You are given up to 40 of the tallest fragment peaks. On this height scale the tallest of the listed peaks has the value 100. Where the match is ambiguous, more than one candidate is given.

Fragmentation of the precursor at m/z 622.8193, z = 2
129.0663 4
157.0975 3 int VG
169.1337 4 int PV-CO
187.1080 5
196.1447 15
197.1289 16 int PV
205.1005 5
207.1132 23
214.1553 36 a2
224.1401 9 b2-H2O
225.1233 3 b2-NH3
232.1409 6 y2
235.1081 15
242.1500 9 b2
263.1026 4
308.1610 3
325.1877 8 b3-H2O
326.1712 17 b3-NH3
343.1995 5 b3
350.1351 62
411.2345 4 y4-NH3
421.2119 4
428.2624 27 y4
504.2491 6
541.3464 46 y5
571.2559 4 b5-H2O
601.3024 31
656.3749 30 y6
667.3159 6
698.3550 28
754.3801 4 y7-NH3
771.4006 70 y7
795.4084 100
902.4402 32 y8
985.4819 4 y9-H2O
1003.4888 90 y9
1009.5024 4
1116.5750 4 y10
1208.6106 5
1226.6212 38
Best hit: QITMN[+0.9840]DLPVGR
Posterior probability: 99%
PTMs: deamidation on N5
Chemical formula: C52H89N15O18S
Monoisotopic mass: 1243.6231 Da
Precursor error: +0.8 ppm
Intensity explained: 54%
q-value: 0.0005
Stretches of unproven order: P8-V9, G10-R11

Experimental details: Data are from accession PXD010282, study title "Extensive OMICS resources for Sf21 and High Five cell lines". Species listed for the study: Spodoptera frugiperda and Trichoplusia ni. Experimental condition: strain: High Five; material: cells; extract: tryptic peptides, high pH reversed-phase prefractionated; method: MaxQuant Andromeda peak list, HCD FTMS. Enzyme used for proteolysis: trypsin. Charge deconvolution was applied to those fragments whose charge was readable.